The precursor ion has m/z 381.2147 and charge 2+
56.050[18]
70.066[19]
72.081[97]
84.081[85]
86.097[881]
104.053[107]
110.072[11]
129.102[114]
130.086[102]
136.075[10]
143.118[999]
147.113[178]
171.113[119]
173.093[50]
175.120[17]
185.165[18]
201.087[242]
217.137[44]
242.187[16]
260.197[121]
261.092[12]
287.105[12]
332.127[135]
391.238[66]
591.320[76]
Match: GLAEMLK (0.98)
Formula: C33H60N8O10S
Monoisotopic mass: 760.4153 Da
Error: -0.6 ppm
Cleavages seen: 4 of 6
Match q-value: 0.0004
Neutral mass: 760.415 Da
Annotated peaks:
56.050[18] "?"
70.066[19] "?"
72.081[97] "?"
84.081[85] "imm. K-NH3"
86.097[881] "imm. L/I"
104.053[107] "imm. M"
110.072[11] "?"
129.102[114] "y1-H2O"
130.086[102] "y1-NH3"
136.075[10] "?"
143.118[999] "a2"
147.113[178] "y1"
171.113[119] "b2"
173.093[50] "int AE-CO"
175.120[17] "?"
185.165[18] "?"
201.087[242] "int AE"
217.137[44] "?"
242.187[16] "y2-H2O"
260.197[121] "y2"
261.092[12] "int EM"
287.105[12] "?"
332.127[135] "int AEM"
391.238[66] "y3"
591.320[76] "y5"

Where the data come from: Sample source (organism): Microbacterium sp. LEw-1055. Cleavage enzyme: trypsin. What were the spectra measured on? Q Exactive HF.